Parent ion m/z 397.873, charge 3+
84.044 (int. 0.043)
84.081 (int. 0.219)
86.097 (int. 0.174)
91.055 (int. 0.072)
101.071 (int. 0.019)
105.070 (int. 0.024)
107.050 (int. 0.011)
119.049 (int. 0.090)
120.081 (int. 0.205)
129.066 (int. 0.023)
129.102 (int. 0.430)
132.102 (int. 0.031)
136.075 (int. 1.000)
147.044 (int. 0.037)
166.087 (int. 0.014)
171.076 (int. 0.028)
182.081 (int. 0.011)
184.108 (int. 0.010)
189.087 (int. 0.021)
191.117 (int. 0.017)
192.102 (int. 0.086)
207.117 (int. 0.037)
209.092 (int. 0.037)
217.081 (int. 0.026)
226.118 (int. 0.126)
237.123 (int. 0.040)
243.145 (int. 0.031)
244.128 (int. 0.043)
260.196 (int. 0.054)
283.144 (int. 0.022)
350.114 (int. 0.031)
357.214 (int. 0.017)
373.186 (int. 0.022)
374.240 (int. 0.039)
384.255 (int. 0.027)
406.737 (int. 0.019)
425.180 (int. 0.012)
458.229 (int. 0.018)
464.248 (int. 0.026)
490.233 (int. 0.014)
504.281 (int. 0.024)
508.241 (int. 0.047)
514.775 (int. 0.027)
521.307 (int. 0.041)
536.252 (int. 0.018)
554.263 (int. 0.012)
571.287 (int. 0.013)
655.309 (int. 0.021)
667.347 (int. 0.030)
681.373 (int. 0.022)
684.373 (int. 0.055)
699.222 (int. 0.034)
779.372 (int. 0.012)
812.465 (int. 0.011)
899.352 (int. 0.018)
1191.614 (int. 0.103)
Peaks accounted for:
Imm-K-NH3	84.081
Imm-L/I	86.097
Imm-F	120.081
y1	132.102
Imm-Y	136.075
internal TD-CO	189.087
internal TD	217.081
a2	237.123
internal NK	243.145
internal DK	244.128
y2	260.196
y3-NH3	357.214
y3	374.240
y6^2	406.737
internal YFN	425.180
y7^2	464.248
b4-H2O	490.233
y4-NH3	504.281
b4	508.241
y8^2	514.775
y4	521.307
internal DKYF	554.263
y5-NH3	667.347
y5	684.373
y6	812.465
Sequence: YTDKYFNKL
Assignment confidence: 99%
Molecular formula: C57H82N12O16; Monoisotopic mass: 1190.5972 Da; Explained intensity: 60%; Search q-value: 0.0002; From protein: Intermembrane lipid transfer protein VPS13D (VPS13D, Q5THJ4); Species: Homo sapiens; Neutral mass: 1190.597 Da; Residues the ladder does not order: none

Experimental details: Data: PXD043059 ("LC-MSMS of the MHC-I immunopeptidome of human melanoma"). In terms of species, the sample is from Homo sapiens. Experimental condition: extract: MHC class I immunoprecipitated peptides. Digestion enzyme: none used. The instrument was orbitrap.